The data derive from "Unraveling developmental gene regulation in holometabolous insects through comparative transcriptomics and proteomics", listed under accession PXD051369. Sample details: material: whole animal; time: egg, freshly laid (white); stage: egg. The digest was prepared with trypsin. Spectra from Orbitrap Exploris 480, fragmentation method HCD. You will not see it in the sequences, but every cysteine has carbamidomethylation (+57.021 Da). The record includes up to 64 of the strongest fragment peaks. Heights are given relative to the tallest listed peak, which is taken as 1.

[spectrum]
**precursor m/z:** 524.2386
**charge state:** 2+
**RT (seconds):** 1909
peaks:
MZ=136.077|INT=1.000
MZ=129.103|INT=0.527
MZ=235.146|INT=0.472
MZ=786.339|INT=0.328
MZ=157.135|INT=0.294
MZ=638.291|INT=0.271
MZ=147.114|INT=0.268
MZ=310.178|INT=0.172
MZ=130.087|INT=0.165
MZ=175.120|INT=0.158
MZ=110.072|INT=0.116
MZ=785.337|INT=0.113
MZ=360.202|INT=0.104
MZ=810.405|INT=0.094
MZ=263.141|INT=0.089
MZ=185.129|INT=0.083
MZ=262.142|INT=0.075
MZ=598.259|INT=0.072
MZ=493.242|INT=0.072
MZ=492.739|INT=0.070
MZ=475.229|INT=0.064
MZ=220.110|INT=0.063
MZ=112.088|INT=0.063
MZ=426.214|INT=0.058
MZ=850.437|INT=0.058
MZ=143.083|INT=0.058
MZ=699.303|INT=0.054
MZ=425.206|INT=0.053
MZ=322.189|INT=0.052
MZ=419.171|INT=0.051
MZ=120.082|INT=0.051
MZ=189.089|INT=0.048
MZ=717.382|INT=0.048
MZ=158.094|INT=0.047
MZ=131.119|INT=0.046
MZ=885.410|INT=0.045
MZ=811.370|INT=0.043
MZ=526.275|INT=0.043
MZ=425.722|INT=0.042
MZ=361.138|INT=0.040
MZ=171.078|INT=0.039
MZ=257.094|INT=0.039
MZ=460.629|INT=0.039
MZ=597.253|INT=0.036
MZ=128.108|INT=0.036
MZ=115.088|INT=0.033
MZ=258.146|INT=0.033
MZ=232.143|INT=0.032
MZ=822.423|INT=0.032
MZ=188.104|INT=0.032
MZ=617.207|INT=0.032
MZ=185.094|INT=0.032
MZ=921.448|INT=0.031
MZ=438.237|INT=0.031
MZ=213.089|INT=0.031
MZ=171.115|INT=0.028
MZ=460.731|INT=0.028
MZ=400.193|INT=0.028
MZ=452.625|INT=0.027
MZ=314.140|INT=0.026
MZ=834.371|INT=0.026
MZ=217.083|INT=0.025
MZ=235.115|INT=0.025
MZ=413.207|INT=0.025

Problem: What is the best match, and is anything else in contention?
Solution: YVSTGDYDK
Chance of being right: 98%

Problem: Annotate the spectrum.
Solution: y1-H2O = 129.103, y1-NH3 = 130.087, imm Y = 136.077, y1 = 147.114, internal ST-H2O = 171.078, internal ST = 189.089, a2 = 235.146, y2 = 262.142, b2 = 263.141, internal STGD = 361.138, y3 = 425.206, y5 = 597.253, y7 = 785.337, b7 = 786.339